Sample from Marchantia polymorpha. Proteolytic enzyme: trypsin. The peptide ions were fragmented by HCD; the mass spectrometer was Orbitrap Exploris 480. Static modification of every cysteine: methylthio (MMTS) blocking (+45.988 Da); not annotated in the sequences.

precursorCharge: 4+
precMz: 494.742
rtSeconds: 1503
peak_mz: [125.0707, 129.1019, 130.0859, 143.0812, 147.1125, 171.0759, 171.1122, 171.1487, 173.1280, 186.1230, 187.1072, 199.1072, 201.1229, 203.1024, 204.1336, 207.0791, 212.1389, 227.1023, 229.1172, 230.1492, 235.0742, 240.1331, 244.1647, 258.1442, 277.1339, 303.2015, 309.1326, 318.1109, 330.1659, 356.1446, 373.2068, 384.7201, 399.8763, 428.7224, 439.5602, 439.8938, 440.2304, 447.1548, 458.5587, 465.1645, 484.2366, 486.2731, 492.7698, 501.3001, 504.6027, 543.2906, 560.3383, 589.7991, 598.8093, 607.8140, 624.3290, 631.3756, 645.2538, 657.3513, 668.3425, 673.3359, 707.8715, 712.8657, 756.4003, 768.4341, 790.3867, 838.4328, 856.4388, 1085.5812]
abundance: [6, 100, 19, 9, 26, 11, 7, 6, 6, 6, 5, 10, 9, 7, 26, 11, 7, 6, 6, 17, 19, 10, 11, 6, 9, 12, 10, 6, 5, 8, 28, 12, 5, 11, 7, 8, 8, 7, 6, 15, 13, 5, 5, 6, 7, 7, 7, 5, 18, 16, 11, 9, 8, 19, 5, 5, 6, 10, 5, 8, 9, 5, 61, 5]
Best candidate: M[+15.9949]STEPTVETKPEEKPEK
Confidence in the match: 0.99
Mods: oxidation on M1
Molecular formula: C83H138N20O33S
Explained intensity: 69%
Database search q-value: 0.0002
Termini: one end was not made by the enzyme
Identified fragments:
129.1019: y1-H2O
130.0859: y1-NH3
147.1125: y1
171.0759: b2-CH4SO
171.1122: int PT-CO
173.1280: int TV-CO
187.1072: y3 2+
199.1072: int PT
201.1229: int TV
207.0791: a2
212.1389: int TK-H2O
227.1023: int EP
229.1172: int VE
230.1492: int TK
235.0742: b2
258.1442: y2-H2O
318.1109: b3-H2O
330.1659: int TVE
356.1446: int PEE
373.2068: y3
428.7224: y7 2+
447.1548: b4-H2O
465.1645: b4
484.2366: int KPEE
492.7698: y8 2+
501.3001: y4
504.6027: y13 3+
543.2906: y9 2+
598.8093: y10-H2O 2+
607.8140: y10 2+
645.2538: b6-H2O
657.3513: y11 2+
707.8715: y12 2+
756.4003: y13 2+
838.4328: y7-H2O
856.4388: y7
1085.5812: y9